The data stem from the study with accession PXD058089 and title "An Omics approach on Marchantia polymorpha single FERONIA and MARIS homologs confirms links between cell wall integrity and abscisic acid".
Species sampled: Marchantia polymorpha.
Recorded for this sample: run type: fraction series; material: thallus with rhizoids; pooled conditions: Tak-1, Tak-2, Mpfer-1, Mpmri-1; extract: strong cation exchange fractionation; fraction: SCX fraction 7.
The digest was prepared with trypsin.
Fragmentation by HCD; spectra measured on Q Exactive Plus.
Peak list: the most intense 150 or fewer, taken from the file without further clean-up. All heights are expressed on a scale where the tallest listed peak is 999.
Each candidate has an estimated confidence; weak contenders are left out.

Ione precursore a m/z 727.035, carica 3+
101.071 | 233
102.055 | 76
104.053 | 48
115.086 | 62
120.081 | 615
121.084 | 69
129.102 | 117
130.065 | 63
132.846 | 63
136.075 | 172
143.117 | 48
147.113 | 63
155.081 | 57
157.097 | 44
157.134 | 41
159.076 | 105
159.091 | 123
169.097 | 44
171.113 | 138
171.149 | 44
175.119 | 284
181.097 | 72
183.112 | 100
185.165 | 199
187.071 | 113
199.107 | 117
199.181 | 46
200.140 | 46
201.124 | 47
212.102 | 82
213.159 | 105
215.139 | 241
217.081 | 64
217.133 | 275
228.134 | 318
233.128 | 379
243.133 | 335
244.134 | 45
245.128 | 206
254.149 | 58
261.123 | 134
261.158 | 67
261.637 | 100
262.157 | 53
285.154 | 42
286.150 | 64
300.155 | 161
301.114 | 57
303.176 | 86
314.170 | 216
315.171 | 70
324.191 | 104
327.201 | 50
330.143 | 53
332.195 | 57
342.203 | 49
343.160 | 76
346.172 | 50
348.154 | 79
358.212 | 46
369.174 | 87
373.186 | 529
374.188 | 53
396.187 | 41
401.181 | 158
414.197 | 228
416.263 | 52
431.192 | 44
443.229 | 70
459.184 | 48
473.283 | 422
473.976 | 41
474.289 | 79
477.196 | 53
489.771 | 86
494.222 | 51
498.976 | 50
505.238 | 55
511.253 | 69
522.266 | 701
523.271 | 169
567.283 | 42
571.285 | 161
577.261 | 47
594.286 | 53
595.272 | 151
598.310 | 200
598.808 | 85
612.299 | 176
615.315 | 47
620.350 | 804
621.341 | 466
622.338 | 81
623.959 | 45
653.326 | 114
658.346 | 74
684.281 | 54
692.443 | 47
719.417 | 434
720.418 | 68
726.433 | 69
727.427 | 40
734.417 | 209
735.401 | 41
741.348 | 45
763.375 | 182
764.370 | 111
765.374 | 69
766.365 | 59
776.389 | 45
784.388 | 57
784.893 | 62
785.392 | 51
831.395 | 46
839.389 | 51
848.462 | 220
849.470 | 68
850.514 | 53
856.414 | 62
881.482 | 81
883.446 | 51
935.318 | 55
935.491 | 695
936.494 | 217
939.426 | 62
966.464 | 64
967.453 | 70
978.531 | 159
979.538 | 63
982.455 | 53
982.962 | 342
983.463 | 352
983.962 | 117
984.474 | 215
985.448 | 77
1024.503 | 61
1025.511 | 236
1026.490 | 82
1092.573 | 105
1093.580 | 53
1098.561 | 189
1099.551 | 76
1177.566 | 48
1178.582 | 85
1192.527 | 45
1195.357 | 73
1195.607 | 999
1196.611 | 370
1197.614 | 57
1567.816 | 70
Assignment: ADLNPTPFQPYSEVFGLQR [almost certain, 99%]
Modified residues: none
Elemental formula: C100H147N25O30
Calculated monoisotopic mass: 2178.0746 Da
Cleavages seen: 16 of 18
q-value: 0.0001
From protein: Chlorophyll a-b binding protein, chloroplastic (AXG93_2284s1010, A0A176VRB8)
Protein's organism: Marchantia polymorpha
Neutral mass: 2178.083 Da
Fragment assignments: {"101.071": "imm(Q)", "102.055": "imm(E)", "120.081": "imm(F)", "121.084": "imm(F) iso1", "136.075": "imm(Y)", "143.117": "int. GL-CO", "159.076": "a2", "171.113": "int. GL", "175.119": "y1", "181.097": "int. PT-H2O", "187.071": "b2", "199.107": "int. PT", "200.140": "int. LN-CO", "212.102": "int. NP", "217.081": "int. SE", "217.133": "int. PF-CO", "228.134": "int. LN", "233.128": "int. PY-CO", "245.128": "int. PF", "261.123": "int. PY", "286.150": "y2-NH3", "300.155": "b3", "303.176": "y2", "330.143": "int. PYS-H2O", "343.160": "int. DLN", "348.154": "int. PYS", "373.186": "int. PFQ", "374.188": "int. PFQ iso1", "396.187": "b4-H2O", "414.197": "b4", "416.263": "y3", "443.229": "int. PTPF", "473.283": "y4", "474.289": "y4 iso1", "477.196": "int. PYSE", "494.222": "b5-NH3", "511.253": "b5", "571.285": "int. PTPFQ", "594.286": "b6-H2O", "595.272": "b6-NH3", "598.310": "y10 2+", "598.808": "y10 2+ iso1", "612.299": "b6", "620.350": "y5", "653.326": "y11-H2O 2+", "719.417": "y6", "720.418": "y6 iso1", "784.388": "y13 2+", "784.893": "y13 2+ iso1", "785.392": "y13 2+ iso2", "839.389": "b8-NH3", "848.462": "y7", "849.470": "y7 iso1", "856.414": "b8", "883.446": "y15 2+", "935.491": "y8", "936.494": "y8 iso1", "966.464": "b9-H2O", "967.453": "b9-NH3", "1098.561": "y9", "1178.582": "y10-NH3", "1195.607": "y10", "1196.611": "y10 iso1", "1197.614": "y10 iso2"}